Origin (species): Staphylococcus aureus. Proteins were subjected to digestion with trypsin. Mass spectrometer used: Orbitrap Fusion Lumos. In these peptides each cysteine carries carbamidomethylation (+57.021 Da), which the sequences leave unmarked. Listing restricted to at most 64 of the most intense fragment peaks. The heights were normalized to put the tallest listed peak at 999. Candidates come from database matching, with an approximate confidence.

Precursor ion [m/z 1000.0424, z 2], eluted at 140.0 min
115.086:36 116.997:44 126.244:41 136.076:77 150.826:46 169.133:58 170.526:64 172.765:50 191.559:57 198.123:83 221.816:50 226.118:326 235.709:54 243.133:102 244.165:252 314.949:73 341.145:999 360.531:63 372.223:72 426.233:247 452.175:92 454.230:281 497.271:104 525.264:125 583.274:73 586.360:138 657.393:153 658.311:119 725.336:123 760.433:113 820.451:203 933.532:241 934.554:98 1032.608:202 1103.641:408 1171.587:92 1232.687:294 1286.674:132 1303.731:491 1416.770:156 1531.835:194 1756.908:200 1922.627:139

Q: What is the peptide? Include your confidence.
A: LEPQDIAEAVLYALTQPK (almost certain)

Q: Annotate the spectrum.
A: 244.165 -> y2 +PK, 372.223 -> y3 +Q, 586.360 -> y5 +LT, 657.393 -> y6 +A, 820.451 -> y7 +Y, 933.532 -> y8 +L, 1032.608 -> y9 +V, 1103.641 -> y10 +A, 1232.687 -> y11 +E, 1303.731 -> y12 +A, 1531.835 -> y14 +DI, 243.133 -> b2 +LE, 583.274 -> b5 +PQD, 1286.674 -> y12-NH3, 198.123 -> internal PQ-CO, 226.118 -> internal PQ, 341.145 -> internal PQD, 454.230 -> internal PQDI, 525.264 -> internal PQDIA, 136.076 -> immonium Y

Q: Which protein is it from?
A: SDR family NAD(P)-dependent oxidoreductase (GAY51_09180, A0A6A9GVF4), residues 202 to 219 (not unique: other genes encoding it, 6).

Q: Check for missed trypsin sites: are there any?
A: Zero missed sites.